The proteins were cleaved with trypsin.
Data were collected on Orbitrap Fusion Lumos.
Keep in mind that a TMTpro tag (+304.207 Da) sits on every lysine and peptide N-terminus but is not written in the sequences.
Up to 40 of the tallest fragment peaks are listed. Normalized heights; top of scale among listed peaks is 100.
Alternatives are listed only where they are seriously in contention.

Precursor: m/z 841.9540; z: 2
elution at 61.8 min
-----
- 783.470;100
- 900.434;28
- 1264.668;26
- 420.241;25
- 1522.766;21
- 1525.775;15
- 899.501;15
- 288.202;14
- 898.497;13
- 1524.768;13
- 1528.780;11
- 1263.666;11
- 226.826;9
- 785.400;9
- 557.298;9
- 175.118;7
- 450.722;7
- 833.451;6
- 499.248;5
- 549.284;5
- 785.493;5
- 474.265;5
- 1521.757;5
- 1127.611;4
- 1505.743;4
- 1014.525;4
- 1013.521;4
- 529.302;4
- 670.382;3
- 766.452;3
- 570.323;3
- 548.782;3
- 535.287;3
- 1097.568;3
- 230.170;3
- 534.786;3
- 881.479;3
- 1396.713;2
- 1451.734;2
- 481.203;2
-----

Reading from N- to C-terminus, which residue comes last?
Arginine, written R.

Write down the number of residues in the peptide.
Peptide length = 12 residues.

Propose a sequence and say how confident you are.
DHLDDPVIGELR
Confidence: 99%

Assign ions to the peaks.
175.118 y1, 288.202 y2, 474.265 y4, 783.470 y7, 898.497 y8, 1013.521 y9, 1263.666 y11, 420.241 b1, 557.298 b2, 670.382 b3, 900.434 b5, 499.248 b6^2, 548.782 b7^2, 570.323 y5-NH3, 529.302 a2, 481.203 int. HLDD, 899.501 y8 13C, 1014.525 y9 13C

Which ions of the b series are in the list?
b1, b2, b3, b5, b6 and b7.

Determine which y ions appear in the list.
y1, y2, y4, y7, y8, y9 and y11.

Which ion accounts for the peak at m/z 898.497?
Ion y8 is the peak at m/z 898.497: the last 8 residues (DPVIGELR), charge 1+.

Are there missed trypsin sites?
None were missed.